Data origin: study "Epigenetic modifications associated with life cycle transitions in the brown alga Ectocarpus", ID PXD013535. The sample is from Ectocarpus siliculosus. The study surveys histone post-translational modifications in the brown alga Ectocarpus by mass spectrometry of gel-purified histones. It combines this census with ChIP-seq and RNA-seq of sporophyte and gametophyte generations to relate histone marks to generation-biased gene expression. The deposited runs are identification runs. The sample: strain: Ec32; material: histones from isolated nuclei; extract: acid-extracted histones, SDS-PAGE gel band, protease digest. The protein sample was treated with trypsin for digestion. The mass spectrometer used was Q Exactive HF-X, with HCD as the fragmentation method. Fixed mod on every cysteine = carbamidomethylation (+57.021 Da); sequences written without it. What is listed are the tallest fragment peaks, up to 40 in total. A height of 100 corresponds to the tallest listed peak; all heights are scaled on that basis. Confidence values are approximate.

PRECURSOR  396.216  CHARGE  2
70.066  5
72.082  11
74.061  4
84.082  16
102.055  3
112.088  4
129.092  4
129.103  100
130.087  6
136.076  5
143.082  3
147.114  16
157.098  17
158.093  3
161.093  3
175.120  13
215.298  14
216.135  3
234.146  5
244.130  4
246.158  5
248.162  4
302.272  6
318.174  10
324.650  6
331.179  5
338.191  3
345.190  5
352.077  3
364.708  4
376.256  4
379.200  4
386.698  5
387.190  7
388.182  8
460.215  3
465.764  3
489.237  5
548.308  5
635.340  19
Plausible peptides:
1) GVSGDKTK [98%]
Mods: none | Explained intensity: 64% | Bond coverage: 5 of 7 | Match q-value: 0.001 | From protein: proline--tRNA ligase (Esi_0005_0252, D8LNW5) | Location: 224-231 | Protein's organism: Ectocarpus siliculosus | Observed mass: 790.417 Da | Residues whose order the peaks leave open: G1-V2, G4-D5
Fragment assignments:
mz,ion
72.082,V immonium
74.061,T immonium
84.082,K-17 immonium
129.103,a2
130.087,y1-17
147.114,y1
157.098,b2
216.135,a3
244.130,b3
248.162,y2
318.174,y6^2
376.256,y3
388.182,internal SGDK
548.308,y5
635.340,y6